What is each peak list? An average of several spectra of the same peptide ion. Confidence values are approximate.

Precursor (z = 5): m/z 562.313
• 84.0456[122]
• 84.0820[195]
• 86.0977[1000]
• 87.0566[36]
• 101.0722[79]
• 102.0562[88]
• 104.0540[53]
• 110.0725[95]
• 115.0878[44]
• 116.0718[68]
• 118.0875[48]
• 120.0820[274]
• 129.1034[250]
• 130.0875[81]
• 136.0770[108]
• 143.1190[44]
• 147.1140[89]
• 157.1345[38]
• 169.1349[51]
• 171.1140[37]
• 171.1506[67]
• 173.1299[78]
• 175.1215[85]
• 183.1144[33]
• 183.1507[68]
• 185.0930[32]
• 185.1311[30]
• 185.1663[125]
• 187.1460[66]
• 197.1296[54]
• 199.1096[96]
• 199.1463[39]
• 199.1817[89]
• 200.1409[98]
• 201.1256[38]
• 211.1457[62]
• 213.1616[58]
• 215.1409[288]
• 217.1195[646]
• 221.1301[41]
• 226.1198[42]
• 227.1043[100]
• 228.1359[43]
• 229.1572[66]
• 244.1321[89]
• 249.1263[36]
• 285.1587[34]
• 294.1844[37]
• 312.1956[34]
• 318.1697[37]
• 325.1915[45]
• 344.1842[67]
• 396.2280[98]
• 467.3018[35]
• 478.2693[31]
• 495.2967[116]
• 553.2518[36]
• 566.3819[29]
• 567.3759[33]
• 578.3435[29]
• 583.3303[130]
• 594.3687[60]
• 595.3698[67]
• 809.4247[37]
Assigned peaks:
  175.1215 y1
  213.1616 b2
  185.1663 a2
  226.1198 int. GPA
  285.1587 int. ANV
  84.0456 imm E-H2O
  84.0820 imm K-NH3
  86.0977 imm L/I
  87.0566 imm N
  102.0562 imm E
Hits:
* IVTTLGPATDRDNNLEKVIAAGANVVR (0.60)

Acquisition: Source species: Escherichia coli. Fragmentation: HCD.